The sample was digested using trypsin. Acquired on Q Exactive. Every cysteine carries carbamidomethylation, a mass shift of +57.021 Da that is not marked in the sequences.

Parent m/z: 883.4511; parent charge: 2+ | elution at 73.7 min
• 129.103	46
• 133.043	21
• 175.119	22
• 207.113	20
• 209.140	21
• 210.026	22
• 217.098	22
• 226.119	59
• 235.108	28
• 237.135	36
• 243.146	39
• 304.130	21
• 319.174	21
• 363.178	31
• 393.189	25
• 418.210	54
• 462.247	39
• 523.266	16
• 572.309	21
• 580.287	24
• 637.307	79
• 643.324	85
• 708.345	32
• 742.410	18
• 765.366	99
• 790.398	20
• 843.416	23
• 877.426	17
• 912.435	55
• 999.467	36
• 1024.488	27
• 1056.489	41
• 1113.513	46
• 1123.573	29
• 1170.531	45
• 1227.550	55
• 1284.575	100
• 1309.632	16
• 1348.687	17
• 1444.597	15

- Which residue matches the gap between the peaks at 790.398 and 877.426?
  Gap 87.028: serine (S), residue mass 87.032.

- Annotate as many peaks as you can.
  643.324  y5
418.210  y3
462.247  int. PQHV
363.178  int. PQH
1123.573  b10
1024.488  y8
572.309  b5
790.398  y6
742.410  b7
877.426  y7
1348.687  b12
1309.632  y11

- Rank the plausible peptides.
  LTNKDAVFSFPQHVY (confidence 0.99)
Probable co-eluting peptide: FSSCGGGGGSFGAGGGFGSR [z=2] - y1 175.119, b2 235.108, y3 319.174, y5 523.266, y6 580.287, y7 637.307, y8 708.345, y9 765.366, y10 912.435, y11 999.467, y12 1056.489, y13 1113.513, y14 1170.531, y15 1227.550, y16 1284.575